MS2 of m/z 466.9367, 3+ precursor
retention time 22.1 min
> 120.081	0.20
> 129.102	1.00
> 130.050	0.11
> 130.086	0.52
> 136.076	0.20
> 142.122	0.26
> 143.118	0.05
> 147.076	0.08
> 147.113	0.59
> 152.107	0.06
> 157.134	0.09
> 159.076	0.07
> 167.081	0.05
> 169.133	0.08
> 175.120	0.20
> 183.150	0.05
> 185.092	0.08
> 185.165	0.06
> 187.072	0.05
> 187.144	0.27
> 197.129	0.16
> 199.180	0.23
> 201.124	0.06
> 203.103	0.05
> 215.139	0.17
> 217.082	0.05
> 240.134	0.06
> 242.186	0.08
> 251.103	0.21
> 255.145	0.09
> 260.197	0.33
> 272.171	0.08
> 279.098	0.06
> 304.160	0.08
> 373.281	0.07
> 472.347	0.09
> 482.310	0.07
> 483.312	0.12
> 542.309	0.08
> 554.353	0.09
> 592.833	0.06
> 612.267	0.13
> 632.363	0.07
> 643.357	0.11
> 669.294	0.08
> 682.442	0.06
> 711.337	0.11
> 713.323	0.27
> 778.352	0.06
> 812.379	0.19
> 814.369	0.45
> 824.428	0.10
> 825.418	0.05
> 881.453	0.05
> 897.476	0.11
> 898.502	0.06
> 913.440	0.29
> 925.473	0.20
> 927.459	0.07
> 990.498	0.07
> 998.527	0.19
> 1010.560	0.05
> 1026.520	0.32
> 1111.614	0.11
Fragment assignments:
147.113,y1
260.197,y2
373.281,y3
187.144,y3²⁺
472.347,y4
542.309,y10²⁺
592.833,y11²⁺
643.357,y12²⁺
215.139,b2
927.459,b9
1026.520,b10
129.102,y1-H2O
130.086,y1-NH3
242.186,y2-H2O
197.129,b2-H2O
998.527,a10
Match: ITTPREGGDVLIK
Confidence: confident
Modified residues: none
Precursor mass error: +0.3 ppm
Matched intensity: 43%
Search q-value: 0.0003
Protein match: Chaperone protein dnaK (AA0117_g1875, A0A177E1Z8)
Protein positions: 455-467
Cleavage: one end was not made by the enzyme
Order not fixed by the main ion series: P4-D9

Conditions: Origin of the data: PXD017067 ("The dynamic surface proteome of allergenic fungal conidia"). The sample: organism: Alternaria alternata; material: resting conidia. Digest: trypsin. Instrument for these spectra: Q Exactive.